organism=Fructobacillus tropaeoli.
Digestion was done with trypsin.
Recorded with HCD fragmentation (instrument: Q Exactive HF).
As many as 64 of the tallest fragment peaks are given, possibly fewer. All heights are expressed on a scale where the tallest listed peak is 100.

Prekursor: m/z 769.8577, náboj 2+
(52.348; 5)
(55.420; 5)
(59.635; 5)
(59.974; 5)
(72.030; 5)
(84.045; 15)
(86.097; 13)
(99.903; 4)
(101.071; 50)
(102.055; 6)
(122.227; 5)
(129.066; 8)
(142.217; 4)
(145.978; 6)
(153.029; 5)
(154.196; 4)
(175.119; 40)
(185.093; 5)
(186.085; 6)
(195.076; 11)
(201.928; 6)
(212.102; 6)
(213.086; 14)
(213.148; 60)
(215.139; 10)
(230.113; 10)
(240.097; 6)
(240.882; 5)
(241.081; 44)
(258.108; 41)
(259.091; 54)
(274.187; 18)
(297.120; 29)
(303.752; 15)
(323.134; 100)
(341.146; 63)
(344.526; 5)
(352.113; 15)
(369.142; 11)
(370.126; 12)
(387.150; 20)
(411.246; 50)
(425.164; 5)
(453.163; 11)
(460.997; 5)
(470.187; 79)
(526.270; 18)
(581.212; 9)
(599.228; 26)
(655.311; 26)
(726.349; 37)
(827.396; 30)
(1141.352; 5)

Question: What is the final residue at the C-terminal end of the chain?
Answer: Arginine, symbol R.

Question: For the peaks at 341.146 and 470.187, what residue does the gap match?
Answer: The two peaks differ by 129.041; this matches glutamate (E), residue mass 129.043.

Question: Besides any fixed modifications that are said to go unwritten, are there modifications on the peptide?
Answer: Yes, the following: cyclisation to pyroglutamate on the N-terminus.

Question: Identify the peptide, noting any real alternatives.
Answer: (pyro)-QTQEELTAEDHVR (prob. 99%)

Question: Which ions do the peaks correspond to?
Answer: 323.13 = b3-H2O; 470.19 = b4; 341.15 = b3; 259.09 = internal EE; 101.07 = imm. Q; 411.25 = y3; 241.08 = internal EE-H2O; 258.11 = internal QE; 175.12 = y1; 726.35 = y6; 827.40 = y7; 599.23 = b5; 655.31 = y5; 387.15 = internal QEE; 274.19 = y2; 526.27 = y4; 84.05 = a1; 213.09 = b2; 86.10 = imm. L/I; 369.14 = internal QEE-H2O; 453.16 = b4-NH3; 195.08 = b2-H2O; 230.11 = internal TQ; 215.14 = internal LT; 581.21 = b5-H2O; 102.06 = imm. E; 212.10 = internal TQ-H2O; 240.10 = internal QE-H2O; 185.09 = a2

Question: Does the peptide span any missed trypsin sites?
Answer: Zero.

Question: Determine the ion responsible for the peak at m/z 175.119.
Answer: At m/z 175.119: y1, corresponding to the last residue (R), charge 1+.

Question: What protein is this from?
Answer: Interacts with FtsZ and MinD (DivIVA) (R53137_KAKDMLNK_00544, A0ABM9MRQ7), residues 64 to 76; the same sequence is also encoded elsewhere (other genes: 1).

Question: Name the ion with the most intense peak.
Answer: The peak at m/z 323.134 is assigned to b3-H2O, which represents the first 3 residues (QTQ), charge 1+ after loss of water.